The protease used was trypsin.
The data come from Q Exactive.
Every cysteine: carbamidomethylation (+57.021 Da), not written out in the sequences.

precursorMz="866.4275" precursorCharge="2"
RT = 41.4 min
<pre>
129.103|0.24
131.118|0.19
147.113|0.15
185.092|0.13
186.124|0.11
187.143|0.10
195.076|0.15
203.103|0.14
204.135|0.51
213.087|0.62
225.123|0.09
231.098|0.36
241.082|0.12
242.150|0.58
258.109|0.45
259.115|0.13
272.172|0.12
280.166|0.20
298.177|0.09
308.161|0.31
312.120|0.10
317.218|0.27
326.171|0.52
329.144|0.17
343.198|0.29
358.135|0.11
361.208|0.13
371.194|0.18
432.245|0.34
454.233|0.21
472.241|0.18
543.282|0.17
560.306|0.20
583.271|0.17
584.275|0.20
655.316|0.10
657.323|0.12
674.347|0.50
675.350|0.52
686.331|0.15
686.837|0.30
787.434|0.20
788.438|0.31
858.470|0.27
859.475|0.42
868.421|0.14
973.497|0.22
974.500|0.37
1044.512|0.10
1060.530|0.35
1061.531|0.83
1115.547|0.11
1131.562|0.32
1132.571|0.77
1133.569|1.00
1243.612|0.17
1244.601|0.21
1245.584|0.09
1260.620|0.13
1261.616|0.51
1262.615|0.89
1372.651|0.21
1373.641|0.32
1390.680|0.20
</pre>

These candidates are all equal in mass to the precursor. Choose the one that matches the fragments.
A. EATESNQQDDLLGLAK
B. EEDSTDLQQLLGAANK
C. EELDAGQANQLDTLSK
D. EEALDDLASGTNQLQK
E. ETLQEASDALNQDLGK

E, namely ETLQEASDALNQDLGK.

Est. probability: 0.99
Peak assignments:
129.103 → y1-H2O
147.113 → y1
186.124 → y2-H2O
203.103 → a2
204.135 → y2
213.087 → b2-H2O
231.098 → b2
317.218 → y3
326.171 → b3-H2O
329.144 → internal-QEA
343.198 → internal-TLQ
358.135 → internal-NQD
371.194 → internal-LQE
432.245 → y4
454.233 → b4-H2O
472.241 → b4
543.282 → y5-NH3
560.306 → y5
583.271 → b5-H2O
657.323 → y6-NH3
674.347 → y6
686.331 → y13-NH3²⁺
787.434 → y7
858.470 → y8
973.497 → y9
1060.530 → y10
1131.562 → y11
1260.620 → y12